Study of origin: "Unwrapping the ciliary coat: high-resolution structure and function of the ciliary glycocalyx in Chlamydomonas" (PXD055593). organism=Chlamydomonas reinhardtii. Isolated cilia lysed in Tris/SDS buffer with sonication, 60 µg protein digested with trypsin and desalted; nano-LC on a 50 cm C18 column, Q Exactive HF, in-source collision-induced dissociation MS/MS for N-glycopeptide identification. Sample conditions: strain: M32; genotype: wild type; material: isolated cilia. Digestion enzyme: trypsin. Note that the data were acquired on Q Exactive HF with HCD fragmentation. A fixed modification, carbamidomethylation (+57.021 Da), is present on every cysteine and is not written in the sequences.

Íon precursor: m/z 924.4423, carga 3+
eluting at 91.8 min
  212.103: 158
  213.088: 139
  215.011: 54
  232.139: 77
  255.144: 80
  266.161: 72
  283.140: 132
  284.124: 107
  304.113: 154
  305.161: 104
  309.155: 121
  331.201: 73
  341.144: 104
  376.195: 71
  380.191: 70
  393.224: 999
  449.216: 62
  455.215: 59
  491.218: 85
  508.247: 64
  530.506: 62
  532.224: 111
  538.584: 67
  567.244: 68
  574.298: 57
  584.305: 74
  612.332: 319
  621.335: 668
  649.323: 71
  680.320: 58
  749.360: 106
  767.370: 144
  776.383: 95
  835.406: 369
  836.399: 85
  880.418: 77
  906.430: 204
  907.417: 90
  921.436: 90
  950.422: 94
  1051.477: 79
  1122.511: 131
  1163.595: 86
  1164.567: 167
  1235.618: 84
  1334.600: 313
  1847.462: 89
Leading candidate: HKGDELSPGPGAGAYPDATDWNTASTR (confidence 90%)
Modified residues: none; Precursor mass error: +16.9 ppm; Matched intensity: 32%; Protein: Uncharacterized protein (CHLRE_08g358561v5, A0A2K3DGA2); Location: 25-51; Order taken from the database: H1-K2, G3-E5, L6-S7, P8-G9, P10-Y15, P16-D17, N22-R27
Interpreted peaks:
  212.103: 158 [internal GPG]
  213.088: 139 [unknown]
  215.011: 54 [unknown]
  232.139: 77 [unknown]
  255.144: 80 [unknown]
  266.161: 72 [b2]
  283.140: 132 [internal GPGA]
  284.124: 107 [b5^2]
  304.113: 154 [unknown]
  305.161: 104 [unknown]
  309.155: 121 [internal PGPG]
  331.201: 73 [unknown]
  341.144: 104 [unknown]
  376.195: 71 [unknown]
  380.191: 70 [internal PGPGA]
  393.224: 999 [unknown]
  449.216: 62 [unknown]
  455.215: 59 [unknown]
  491.218: 85 [unknown]
  508.247: 64 [unknown]
  530.506: 62 [unknown]
  532.224: 111 [unknown]
  538.584: 67 [unknown]
  567.244: 68 [b5]
  574.298: 57 [unknown]
  584.305: 74 [unknown]
  612.332: 319 [unknown]
  621.335: 668 [unknown]
  649.323: 71 [y6]
  680.320: 58 [unknown]
  749.360: 106 [b7-18]
  767.370: 144 [b7]
  776.383: 95 [unknown]
  835.406: 369 [y7]
  836.399: 85 [unknown]
  880.418: 77 [unknown]
  906.430: 204 [unknown]
  907.417: 90 [unknown]
  921.436: 90 [b9]
  950.422: 94 [y8]
  1051.477: 79 [y9]
  1122.511: 131 [y10]
  1163.595: 86 [unknown]
  1164.567: 167 [unknown]
  1235.618: 84 [unknown]
  1334.600: 313 [y12]
  1847.462: 89 [unknown]